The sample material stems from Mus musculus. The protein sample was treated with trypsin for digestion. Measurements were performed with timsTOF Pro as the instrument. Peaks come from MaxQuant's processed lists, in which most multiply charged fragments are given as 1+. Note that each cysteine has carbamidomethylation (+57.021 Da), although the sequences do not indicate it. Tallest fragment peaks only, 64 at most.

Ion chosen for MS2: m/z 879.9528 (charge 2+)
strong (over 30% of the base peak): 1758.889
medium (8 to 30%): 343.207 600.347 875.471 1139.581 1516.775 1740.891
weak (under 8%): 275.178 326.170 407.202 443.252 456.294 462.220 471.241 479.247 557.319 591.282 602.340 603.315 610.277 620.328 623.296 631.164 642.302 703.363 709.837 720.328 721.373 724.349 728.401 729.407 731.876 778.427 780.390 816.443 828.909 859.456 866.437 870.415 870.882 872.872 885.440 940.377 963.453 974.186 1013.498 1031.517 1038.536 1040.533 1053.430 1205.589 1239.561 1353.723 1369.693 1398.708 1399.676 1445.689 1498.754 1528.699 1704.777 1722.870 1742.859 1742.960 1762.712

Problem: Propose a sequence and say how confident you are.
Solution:
1) EIYK[hydroxyisobutyryl]TYFQGSLPAR - 90%

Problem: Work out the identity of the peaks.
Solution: 343.207 (y3), 456.294 (y4), 479.247 (YK[hydroxyisobutyryl]T internal), 600.347 (y6), 620.328 (b4), 703.363 (b5-H2O), 721.373 (b5), 728.401 (y7), 866.437 (b6-H2O), 875.471 (y8), 1013.498 (b7-H2O), 1031.517 (b7), 1038.536 (y9), 1139.581 (y10), 1353.723 (y11), 1398.708 (b11-H2O), 1399.676 (b11-NH3), 1498.754 (y12-H2O), 1516.775 (y12)

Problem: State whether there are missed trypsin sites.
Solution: Zero.